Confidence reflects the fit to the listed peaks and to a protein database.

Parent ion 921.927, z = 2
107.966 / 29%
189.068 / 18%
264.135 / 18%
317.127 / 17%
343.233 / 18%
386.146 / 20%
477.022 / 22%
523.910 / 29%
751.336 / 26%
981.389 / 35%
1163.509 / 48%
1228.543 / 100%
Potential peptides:
#1 GMQSVLFVDDM(ox)NM(ox)PVK | 90%
Mods: oxidation on M11 and oxidation on M13
Elemental formula: C78H127N19O26S3
Theoretical neutral mass: 1841.8362 Da
Intensity explained: 35%
Taxon: Drosophila melanogaster
Neutral mass: 1841.839 Da
Assignments: 189.068 (b2); 317.127 (b3); 343.233 (y3); 386.146 (b4-H2O); 751.336 (y6); 981.389 (y8)

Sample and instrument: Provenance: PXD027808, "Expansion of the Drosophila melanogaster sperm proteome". The analysed material came from Drosophila melanogaster. Experimental condition: strain: w1118; material: sperm from seminal vesicles; time: 7 days old; medium: cornmeal medium. The digesting enzyme was trypsin. MS instrument: Q Exactive.